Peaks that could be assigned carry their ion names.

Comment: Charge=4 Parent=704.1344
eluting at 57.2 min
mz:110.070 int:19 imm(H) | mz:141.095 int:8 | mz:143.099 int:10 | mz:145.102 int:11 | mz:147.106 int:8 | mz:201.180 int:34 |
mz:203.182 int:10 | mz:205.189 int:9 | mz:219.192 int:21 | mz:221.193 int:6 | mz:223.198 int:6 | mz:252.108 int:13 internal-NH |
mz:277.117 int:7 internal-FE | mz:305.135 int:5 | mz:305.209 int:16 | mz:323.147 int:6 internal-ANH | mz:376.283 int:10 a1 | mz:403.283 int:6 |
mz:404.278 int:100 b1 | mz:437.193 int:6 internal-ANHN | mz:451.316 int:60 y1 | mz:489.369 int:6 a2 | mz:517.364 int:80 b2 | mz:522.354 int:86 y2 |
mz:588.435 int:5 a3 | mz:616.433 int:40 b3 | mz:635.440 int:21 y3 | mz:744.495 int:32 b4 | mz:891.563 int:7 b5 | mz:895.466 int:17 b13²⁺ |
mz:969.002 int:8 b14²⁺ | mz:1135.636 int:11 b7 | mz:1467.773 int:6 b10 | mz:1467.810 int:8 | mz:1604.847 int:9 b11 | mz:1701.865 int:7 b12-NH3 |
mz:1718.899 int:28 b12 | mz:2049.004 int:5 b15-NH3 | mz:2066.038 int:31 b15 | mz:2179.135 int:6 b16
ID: [+304.2054]-VLVQFEDFANHNAFELLAK[+304.2054]
Confidence: 99%
Intensity explained: 80%; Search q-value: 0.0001; Measured neutral mass: 2812.508 Da

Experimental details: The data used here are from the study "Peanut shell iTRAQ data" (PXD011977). Origin (species): Arachis hypogaea. Sample conditions: run type: fraction series; material: shell; extract: high-pH reversed-phase peptide fraction; itraq channels: mixed treatment conditions. Proteins were proteolysed with trypsin. The mass spectrometer used for acquisition was TripleTOF 5600.